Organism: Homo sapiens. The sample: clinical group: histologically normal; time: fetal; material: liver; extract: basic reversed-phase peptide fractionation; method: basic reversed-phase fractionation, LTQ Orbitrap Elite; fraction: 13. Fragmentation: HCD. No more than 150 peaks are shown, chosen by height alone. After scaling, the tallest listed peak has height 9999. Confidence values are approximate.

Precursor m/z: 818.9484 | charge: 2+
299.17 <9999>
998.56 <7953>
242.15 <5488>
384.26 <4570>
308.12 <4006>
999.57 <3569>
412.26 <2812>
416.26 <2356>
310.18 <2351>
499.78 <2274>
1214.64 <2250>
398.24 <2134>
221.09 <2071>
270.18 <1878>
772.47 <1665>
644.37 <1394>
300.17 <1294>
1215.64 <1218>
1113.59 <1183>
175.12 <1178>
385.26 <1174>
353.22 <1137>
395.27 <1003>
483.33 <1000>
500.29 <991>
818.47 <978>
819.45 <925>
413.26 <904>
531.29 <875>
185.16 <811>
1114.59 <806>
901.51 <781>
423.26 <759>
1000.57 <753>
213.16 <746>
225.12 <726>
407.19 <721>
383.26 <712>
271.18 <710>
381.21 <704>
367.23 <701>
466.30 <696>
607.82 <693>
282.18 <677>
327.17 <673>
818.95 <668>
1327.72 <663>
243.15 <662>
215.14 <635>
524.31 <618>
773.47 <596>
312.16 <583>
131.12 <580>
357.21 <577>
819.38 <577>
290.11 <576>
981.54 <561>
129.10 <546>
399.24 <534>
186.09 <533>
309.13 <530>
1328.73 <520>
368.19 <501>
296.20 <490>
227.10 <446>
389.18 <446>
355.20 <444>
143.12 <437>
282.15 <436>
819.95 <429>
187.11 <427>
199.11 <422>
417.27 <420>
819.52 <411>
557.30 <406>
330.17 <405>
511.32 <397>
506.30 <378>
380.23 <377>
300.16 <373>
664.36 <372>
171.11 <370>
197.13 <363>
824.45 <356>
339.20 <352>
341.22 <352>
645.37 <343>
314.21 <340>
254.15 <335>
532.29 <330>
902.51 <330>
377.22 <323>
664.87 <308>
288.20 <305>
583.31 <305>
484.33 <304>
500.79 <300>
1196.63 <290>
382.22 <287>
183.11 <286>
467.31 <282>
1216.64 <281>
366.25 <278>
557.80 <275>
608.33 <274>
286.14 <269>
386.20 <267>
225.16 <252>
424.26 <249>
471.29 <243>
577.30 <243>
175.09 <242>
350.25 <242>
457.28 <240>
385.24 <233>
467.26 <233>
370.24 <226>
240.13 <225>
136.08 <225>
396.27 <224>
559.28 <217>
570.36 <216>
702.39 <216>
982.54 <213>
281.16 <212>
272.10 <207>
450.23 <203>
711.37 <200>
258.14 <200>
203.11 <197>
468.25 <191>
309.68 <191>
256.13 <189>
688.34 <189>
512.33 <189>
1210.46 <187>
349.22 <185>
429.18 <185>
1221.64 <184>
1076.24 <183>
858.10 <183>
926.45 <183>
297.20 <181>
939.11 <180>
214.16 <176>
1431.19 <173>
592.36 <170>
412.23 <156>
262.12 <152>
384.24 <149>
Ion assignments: y1 at 175.12; a2 at 183.11; y2-NH3 at 271.18; a3 at 282.18; y2 at 288.20; VIT-H2O internal at 296.20; VIT-H2O internal 13C at 297.20; b3 at 310.18; ITD-H2O internal at 312.16; VIT internal at 314.21; ITD internal at 330.17; PEK internal at 355.20; KLD internal at 357.21; a4 at 395.27; a4 13C at 396.27; y3 at 416.26; y3 13C at 417.27; b4 at 423.26; b4 13C at 424.26; y8 2+ at 499.78; y8 2+ 13C at 500.29; y8 2+ 13C2 at 500.79; b5-H2O at 506.30; b5 at 524.31; y4 at 531.29; y4 13C at 532.29; y9 2+ at 557.30; y9 2+ 13C at 557.80; PEKLD internal at 583.31; y10 2+ at 607.82; y10 2+ 13C at 608.33; y5 at 644.37; y5 13C at 645.37; y11 2+ at 664.36; y11 2+ 13C at 664.87; PEKLDQ internal at 711.37; y6 at 772.47; y6 13C at 773.47; precursor 2+ at 818.95; precursor 2+ 13C at 819.45; precursor 2+ 13C2 at 819.95; y7 at 901.51; y7 13C at 902.51; y8-NH3 at 981.54; y8-NH3 13C at 982.54; y8 at 998.56; y8 13C at 999.57; y8 13C2 at 1000.57; y9 at 1113.59; y9 13C at 1114.59; y10-H2O at 1196.63; y10 at 1214.64; y10 13C at 1215.64; y10 13C2 at 1216.64; b11 at 1221.64; y11 at 1327.72; y11 13C at 1328.73
Match: (-17.03)-QVVITDPEKLDQIR
Probability: 0.99
Matched intensity: 42%
Cleavages seen: 11 of 13
Residues whose order the peaks leave open: Q1-V3